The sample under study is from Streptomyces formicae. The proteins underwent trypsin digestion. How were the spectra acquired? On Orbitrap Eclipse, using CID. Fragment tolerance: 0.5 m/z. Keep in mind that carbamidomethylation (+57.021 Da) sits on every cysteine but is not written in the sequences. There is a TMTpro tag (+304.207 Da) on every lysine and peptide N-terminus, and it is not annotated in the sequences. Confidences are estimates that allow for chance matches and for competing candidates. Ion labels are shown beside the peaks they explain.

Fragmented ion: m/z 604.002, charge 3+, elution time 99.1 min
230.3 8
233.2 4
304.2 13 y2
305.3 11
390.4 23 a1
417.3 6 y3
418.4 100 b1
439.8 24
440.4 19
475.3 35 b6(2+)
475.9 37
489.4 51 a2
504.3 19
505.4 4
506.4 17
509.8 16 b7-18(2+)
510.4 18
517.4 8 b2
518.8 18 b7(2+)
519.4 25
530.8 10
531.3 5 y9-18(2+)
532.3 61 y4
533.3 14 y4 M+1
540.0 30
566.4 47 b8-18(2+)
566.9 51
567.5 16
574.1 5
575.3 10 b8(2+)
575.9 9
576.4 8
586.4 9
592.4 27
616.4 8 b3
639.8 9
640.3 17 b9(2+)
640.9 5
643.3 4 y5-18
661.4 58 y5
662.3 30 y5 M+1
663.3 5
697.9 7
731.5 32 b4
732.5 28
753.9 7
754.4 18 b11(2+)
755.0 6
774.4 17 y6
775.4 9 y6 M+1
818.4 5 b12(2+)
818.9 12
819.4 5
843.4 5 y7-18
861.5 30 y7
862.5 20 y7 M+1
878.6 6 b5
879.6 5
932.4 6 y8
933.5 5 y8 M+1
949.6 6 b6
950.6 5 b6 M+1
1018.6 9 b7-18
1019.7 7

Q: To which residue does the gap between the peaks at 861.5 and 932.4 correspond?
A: A difference of 70.9 is observed; it matches alanine (A), residue mass 71.0.

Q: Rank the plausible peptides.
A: IVVDFASLEDLER [99%]

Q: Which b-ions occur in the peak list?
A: b1, b2, b3, b4, b5, b6, b7, b8, b9, b11 and b12.

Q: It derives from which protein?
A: Chromosome (Plasmid) partitioning protein ParB (KY5_4056c, A0A291QC70), residues 328 to 340.

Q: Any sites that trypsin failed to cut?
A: No.

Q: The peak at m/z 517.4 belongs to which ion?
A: The annotation at m/z 517.4 is b2, which stands for the first 2 residues (IV), charge 1+.